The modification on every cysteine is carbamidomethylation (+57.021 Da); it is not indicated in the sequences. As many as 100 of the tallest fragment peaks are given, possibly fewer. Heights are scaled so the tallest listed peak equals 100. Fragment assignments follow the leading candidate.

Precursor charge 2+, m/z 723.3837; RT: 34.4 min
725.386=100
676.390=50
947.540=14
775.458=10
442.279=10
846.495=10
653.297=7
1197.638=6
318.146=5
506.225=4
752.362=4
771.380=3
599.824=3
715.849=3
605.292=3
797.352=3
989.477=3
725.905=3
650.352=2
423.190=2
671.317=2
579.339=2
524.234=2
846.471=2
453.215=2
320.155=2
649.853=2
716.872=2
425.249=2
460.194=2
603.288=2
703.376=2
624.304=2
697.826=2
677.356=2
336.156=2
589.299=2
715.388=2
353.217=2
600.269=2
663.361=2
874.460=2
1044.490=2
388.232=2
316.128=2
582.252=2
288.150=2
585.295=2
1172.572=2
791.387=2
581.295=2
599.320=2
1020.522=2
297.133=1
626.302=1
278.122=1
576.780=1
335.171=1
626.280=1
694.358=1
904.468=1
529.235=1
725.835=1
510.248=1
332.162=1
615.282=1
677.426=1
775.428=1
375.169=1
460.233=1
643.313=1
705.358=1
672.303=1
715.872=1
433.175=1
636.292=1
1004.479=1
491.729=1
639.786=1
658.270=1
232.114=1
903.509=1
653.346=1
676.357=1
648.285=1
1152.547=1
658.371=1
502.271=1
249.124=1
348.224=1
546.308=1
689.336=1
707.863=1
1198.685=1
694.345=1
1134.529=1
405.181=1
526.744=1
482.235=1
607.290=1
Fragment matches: 249.124 is b_2; 318.146 is b_3-H2O; 336.156 is b_3; 388.232 is y_7^2; 423.190 is internal SYTA; 425.249 is y_4-NH3; 442.279 is y_4; 579.339 is y_5; 582.252 is b_5-H2O; 599.320 is y_11^2; 600.269 is b_5; 649.853 is y_12^2; 650.352 is y_12^2+i; 653.297 is b_6-H2O; 676.390 is y_6; 752.362 is b_7-H2O; 775.458 is y_7; 846.495 is y_8; 947.540 is y_9; 1004.479 is b_9; 1172.572 is b_11; 1197.638 is y_11
Hits:
1. FTSYTAVPHPAVR [0.99]
Formula: C67H100N18O18; Monoisotopic mass: 1444.7463 Da; Mass error: +4.5 ppm; Cleavages seen: 10 of 12; Measured neutral mass: 1444.753 Da; Residues whose order the peaks leave open: P10-A11, V12-R13

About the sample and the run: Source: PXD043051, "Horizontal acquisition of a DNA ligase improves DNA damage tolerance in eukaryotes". The specimen is from Adineta vaga. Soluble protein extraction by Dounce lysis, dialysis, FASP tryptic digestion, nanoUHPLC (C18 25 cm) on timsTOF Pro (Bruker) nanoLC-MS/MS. Recorded for this sample: material: whole animal soluble protein extract. Enzymatic digestion was performed using trypsin. Spectra were acquired on timsTOF Pro.